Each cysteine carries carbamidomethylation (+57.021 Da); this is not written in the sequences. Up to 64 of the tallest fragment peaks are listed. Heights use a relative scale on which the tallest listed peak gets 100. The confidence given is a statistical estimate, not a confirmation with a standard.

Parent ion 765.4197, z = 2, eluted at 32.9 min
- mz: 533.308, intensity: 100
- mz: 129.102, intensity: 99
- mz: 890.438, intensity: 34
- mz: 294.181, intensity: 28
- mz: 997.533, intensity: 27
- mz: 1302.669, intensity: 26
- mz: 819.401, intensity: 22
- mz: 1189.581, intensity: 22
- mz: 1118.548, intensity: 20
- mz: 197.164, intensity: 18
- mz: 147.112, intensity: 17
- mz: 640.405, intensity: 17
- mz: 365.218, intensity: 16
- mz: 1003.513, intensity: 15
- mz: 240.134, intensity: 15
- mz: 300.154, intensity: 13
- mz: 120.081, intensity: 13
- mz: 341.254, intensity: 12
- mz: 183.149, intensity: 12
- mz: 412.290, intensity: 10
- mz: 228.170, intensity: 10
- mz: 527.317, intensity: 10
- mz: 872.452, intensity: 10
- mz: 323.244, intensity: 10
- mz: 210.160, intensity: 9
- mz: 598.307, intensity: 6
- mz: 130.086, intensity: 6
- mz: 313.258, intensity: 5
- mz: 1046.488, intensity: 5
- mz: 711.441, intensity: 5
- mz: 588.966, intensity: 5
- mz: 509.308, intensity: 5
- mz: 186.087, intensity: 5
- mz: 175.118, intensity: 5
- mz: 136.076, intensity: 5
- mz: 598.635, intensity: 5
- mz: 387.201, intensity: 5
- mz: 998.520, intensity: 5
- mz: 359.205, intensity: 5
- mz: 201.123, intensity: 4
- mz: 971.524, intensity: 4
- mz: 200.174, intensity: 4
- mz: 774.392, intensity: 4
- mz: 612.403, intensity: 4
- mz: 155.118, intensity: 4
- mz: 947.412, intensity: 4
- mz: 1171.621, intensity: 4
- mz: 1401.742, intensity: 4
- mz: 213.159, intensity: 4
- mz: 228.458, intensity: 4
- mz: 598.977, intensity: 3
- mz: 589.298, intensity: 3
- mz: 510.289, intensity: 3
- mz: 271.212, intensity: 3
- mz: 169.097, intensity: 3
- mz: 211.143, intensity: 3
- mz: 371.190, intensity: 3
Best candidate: KVLADIAGNDPAAFK
Est. probability: 99%
Lower-ranked matches: -
Calculated mass: 1528.8249 Da | Matched intensity: 83% | Bonds covered: 11 of 14 | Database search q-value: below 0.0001 | From protein: Large ribosomal subunit protein bL20 (rplT, B8H308) | Neutral mass: 1528.825 Da
Explained peaks:
- mz: 533.308, intensity: 100, label: y5
- mz: 129.102, intensity: 99, label: y1-H2O
- mz: 890.438, intensity: 34, label: y9
- mz: 294.181, intensity: 28, label: y2
- mz: 997.533, intensity: 27, label: b10
- mz: 1302.669, intensity: 26, label: y13
- mz: 819.401, intensity: 22, label: y8
- mz: 1189.581, intensity: 22, label: y12
- mz: 1118.548, intensity: 20, label: y11
- mz: 197.164, intensity: 18, label: n/a
- mz: 147.112, intensity: 17, label: y1
- mz: 640.405, intensity: 17, label: b6
- mz: 365.218, intensity: 16, label: y3
- mz: 1003.513, intensity: 15, label: y10
- mz: 240.134, intensity: 15, label: internal PAA
- mz: 300.154, intensity: 13, label: internal LAD
- mz: 120.081, intensity: 13, label: immonium F
- mz: 341.254, intensity: 12, label: b3
- mz: 183.149, intensity: 12, label: n/a
- mz: 412.290, intensity: 10, label: b4
- mz: 228.170, intensity: 10, label: b2
- mz: 527.317, intensity: 10, label: b5
- mz: 872.452, intensity: 10, label: n/a
- mz: 323.244, intensity: 10, label: b3-H2O
- mz: 210.160, intensity: 9, label: b2-H2O
- mz: 598.307, intensity: 6, label: n/a
- mz: 130.086, intensity: 6, label: y1-NH3
- mz: 313.258, intensity: 5, label: a3
- mz: 1046.488, intensity: 5, label: n/a
- mz: 711.441, intensity: 5, label: b7
- mz: 588.966, intensity: 5, label: n/a
- mz: 509.308, intensity: 5, label: b5-H2O
- mz: 186.087, intensity: 5, label: n/a
- mz: 175.118, intensity: 5, label: n/a
- mz: 136.076, intensity: 5, label: n/a
- mz: 598.635, intensity: 5, label: n/a
- mz: 387.201, intensity: 5, label: internal PAAF
- mz: 998.520, intensity: 5, label: n/a
- mz: 359.205, intensity: 5, label: n/a
- mz: 201.123, intensity: 4, label: n/a
- mz: 971.524, intensity: 4, label: n/a
- mz: 200.174, intensity: 4, label: a2
- mz: 774.392, intensity: 4, label: n/a
- mz: 612.403, intensity: 4, label: a6
- mz: 155.118, intensity: 4, label: n/a
- mz: 947.412, intensity: 4, label: n/a
- mz: 1171.621, intensity: 4, label: n/a
- mz: 1401.742, intensity: 4, label: y14
- mz: 213.159, intensity: 4, label: internal VL
- mz: 228.458, intensity: 4, label: n/a
- mz: 598.977, intensity: 3, label: n/a
- mz: 589.298, intensity: 3, label: n/a
- mz: 510.289, intensity: 3, label: b5-NH3
- mz: 271.212, intensity: 3, label: n/a
- mz: 169.097, intensity: 3, label: internal PA
- mz: 211.143, intensity: 3, label: b2-NH3
- mz: 371.190, intensity: 3, label: internal ADIA

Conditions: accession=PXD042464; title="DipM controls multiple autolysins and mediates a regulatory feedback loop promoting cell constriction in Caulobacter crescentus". Biological source: Caulobacter vibrioides. Recorded for this sample: strain: NA1000 derivative; material: cells; extract: anti-FLAG co-immunoprecipitation after formaldehyde crosslinking. Digestion was done with trypsin. Recorded with HCD fragmentation (instrument: Q Exactive Plus).